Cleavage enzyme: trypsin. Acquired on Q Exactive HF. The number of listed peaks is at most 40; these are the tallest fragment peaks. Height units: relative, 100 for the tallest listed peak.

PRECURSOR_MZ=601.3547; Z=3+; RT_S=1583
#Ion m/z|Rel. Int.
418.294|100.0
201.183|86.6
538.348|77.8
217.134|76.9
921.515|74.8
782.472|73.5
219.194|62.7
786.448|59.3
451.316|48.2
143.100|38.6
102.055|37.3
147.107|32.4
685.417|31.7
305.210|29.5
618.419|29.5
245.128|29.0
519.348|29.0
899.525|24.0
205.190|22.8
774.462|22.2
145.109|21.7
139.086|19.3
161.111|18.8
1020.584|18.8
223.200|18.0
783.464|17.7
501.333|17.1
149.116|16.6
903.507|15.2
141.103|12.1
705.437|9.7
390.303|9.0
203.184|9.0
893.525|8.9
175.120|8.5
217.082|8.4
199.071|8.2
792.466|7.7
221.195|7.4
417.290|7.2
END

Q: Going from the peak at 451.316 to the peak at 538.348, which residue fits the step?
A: The match is serine (S): gap 87.032, residue mass 87.032.

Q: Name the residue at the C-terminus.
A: Lysine, symbol K.

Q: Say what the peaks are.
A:
y1 +K(+304.21): 451.316
y2 +S: 538.348
y3 +F: 685.417
y4 +P: 782.472
b1 +(+304.21)-I: 418.294
b2 +T: 519.348
b3 +V: 618.419
b4 +S: 705.437
b5 +S: 792.466
b6 +E: 921.515
b7 +V: 1020.584
b2-H2O: 501.333
b5-H2O: 774.462
b6-H2O: 903.507
a1: 390.303
a6: 893.525
int SE-H2O: 199.071
int SE: 217.082
int PF-CO: 217.134
int PF: 245.128
immonium E: 102.055
tag ion: 305.210

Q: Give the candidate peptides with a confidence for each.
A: (+304.21)-ITVSSEVPFSK(+304.21) 99%